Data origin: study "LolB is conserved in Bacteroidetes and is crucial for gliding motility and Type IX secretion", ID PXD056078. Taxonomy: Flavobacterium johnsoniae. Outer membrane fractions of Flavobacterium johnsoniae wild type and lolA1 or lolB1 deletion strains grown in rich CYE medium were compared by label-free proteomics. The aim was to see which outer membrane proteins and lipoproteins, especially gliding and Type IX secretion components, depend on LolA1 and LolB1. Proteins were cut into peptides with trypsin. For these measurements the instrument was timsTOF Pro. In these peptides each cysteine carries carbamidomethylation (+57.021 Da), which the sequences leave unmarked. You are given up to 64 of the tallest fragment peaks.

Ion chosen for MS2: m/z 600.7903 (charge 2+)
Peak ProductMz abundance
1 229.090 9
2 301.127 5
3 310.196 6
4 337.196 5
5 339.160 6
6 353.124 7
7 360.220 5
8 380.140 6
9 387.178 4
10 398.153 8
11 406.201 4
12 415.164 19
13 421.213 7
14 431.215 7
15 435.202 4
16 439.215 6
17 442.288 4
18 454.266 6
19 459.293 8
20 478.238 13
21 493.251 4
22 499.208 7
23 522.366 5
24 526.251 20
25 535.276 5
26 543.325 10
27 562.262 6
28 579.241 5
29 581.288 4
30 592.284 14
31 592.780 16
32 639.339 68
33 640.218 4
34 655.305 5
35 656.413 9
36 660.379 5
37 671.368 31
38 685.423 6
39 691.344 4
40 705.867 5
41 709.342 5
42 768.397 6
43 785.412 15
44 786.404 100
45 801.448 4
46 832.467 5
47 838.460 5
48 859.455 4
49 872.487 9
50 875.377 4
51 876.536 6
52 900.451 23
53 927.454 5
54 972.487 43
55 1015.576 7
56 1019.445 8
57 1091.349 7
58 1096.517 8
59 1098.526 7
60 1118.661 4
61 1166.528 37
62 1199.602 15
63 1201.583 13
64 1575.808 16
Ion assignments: 439.215 = y3 +EYK | 526.251 = y4 +S | 639.339 = y5 +L | 786.404 = y6 +F | 972.487 = y7 +W | 229.090 = b2 +NN | 421.213 = y3-H2O | 768.397 = y6-H2O | 478.238 = y7-NH3^2 | 398.153 = b3-NH3 | 387.178 = a3 | 592.284 = parent-NH3^2 | 301.127 = internal NW | 592.780 = parent-NH3^2 isotope
Likeliest peptide: NNWFLSEYK
Conf.: very high
Calculated mass: 1199.5611 Da; Error: +4.1 ppm; Matched intensity: 44%; Backbone bonds with an ion: 5 of 8; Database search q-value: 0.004; Protein: LemA protein (SAMN05444388_113102, A0A1M6S338); Order not shown by the fragments: E7-K9